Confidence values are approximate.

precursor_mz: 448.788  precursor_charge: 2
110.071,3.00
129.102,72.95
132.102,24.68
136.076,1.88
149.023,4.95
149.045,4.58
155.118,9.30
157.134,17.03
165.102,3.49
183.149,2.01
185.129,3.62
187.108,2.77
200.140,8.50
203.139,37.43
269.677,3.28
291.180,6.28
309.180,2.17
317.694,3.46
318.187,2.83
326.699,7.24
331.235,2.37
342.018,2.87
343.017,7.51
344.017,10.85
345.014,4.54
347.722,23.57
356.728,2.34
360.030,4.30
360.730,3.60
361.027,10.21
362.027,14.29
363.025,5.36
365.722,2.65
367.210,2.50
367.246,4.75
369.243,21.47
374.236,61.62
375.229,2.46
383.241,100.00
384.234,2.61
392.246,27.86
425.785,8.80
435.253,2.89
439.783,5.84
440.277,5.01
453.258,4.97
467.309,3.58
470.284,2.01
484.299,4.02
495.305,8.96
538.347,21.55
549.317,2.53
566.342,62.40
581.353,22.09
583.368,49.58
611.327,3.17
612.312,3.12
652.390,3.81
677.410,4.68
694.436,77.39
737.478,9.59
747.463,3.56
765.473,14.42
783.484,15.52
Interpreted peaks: 132.102 = y1, 203.139 = y2, 331.235 = y3, 783.484 = y8, 392.246 = y8(2+), 367.246 = b3, 495.305 = b5, 566.342 = b6, 694.436 = b7, 347.722 = b7(2+), 765.473 = b8, 383.241 = b8(2+), 185.129 = y2-H2O, 549.317 = b6-NH3, 677.410 = b7-NH3, 747.463 = b8-H2O, 374.236 = b8-H2O(2+), 183.149 = a2, 467.309 = a5, 538.347 = a6, 737.478 = a8, 439.783 = precursor-H2O(2+), 440.277 = precursor-NH3(2+), 200.140 = AK internal, 453.258 = PRGAA internal, 581.353 = PRGAAK internal
Potential peptides:
* LPRGAAKAI (confidence 0.99)
Formula: C40H73N13O10
Intensity explained: 64%
Cleavages seen: 6 of 8
Protein match: UDP-galactose translocator (SLC35A2, P78381)
Protein positions: 340-348
Species: Homo sapiens
Precursor neutral mass: 895.561 Da

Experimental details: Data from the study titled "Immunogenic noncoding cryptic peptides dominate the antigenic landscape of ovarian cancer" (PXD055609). Species sampled: Homo sapiens. Experimental condition: clinical group: metastatic ovarian cancer; extract: HLA class I immunopeptidome. Data were acquired on peptides that had not been treated with a protease. Fragmentation by HCD; spectra measured on Orbitrap Eclipse.